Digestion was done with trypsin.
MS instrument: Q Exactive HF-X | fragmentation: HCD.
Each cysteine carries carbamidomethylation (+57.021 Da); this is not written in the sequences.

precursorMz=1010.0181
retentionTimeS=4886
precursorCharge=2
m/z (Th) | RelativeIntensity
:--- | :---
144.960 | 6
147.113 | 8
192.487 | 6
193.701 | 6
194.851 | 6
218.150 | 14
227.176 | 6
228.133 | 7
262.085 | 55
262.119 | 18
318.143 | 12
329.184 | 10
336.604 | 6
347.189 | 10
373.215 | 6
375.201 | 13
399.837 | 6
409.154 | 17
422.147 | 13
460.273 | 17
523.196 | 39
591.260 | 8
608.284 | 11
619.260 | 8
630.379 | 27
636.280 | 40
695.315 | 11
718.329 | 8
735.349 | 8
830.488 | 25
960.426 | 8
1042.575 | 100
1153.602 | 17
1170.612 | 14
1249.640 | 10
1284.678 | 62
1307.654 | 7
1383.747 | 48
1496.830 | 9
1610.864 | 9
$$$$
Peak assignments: 147.11 (y1); 218.15 (y2); 227.18 (int IL); 228.13 (int NI); 262.09 (b2); 262.12 (int FN); 329.18 (y3-H2O); 347.19 (y3); 375.20 (int FNI); 409.15 (b3); 422.15 (int CFN); 460.27 (y4); 523.20 (b4); 608.28 (a5); 630.38 (y6); 636.28 (b5); 735.35 (b6); 960.43 (b8-NH3); 1042.58 (y10); 1153.60 (y11-NH3); 1284.68 (y12); 1383.75 (y13); 1496.83 (y14); 1610.86 (y15)
Top candidate: TCFNIVNQPDSLGILEAK
Confidence in the match: moderate
Lower-ranked matches: TCFNIVNQPDSLGLLEAK [very weak]
Mass alone cannot separate the I and L versions.
Neutral mass: 2018.022 Da